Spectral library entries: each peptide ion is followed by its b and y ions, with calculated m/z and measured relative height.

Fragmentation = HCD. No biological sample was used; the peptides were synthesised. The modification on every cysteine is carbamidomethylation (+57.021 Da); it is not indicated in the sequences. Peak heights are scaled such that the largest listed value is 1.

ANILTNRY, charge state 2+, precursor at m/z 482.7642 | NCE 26
182.081(0.09) y1
186.087(0.78) b2
299.171(0.35) b3
338.182(0.01) y2
390.224(0.04) y6++
412.255(0.04) b4
447.246(0.01) y7++
452.225(0.14) y3
553.273(1.00) y4
666.357(0.99) y5
779.441(0.36) y6
783.447(0.01) b7
893.484(0.02) y7

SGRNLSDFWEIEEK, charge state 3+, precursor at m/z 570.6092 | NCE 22
147.113(0.05) y1
264.648(0.02) b5++
276.155(0.15) y2
308.164(0.11) b6++
365.678(0.29) b7++
405.198(0.14) y3
415.205(0.02) b4
417.206(0.42) y6++
439.212(0.28) b8++
490.740(0.27) y7++
518.282(0.55) y4
528.289(0.12) b5
532.251(0.33) b9++
548.253(0.03) y8++
591.769(0.01) y9++
596.773(0.25) b10++
615.321(0.14) b6
647.325(1.00) y5
653.315(0.05) b11++
705.333(0.09) y11++
717.836(0.03) b12++
730.348(0.67) b7
782.357(0.02) b13++
783.383(0.02) y12++
833.404(0.88) y6
877.416(0.77) b8
980.472(0.15) y7
1063.496(0.09) b9
1095.499(0.15) y8
1182.531(0.03) y9
1192.538(0.06) b10

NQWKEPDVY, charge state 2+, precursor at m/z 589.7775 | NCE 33
182.081(1.00) y1
243.109(0.59) b2
281.150(0.15) y2
429.188(0.22) b3
449.706(0.03) b7++
493.229(0.29) y4
557.283(0.06) b4
622.272(0.06) y5
686.326(0.34) b5
750.367(0.16) y6
898.405(0.44) b7
936.446(0.24) y7
997.474(0.09) b8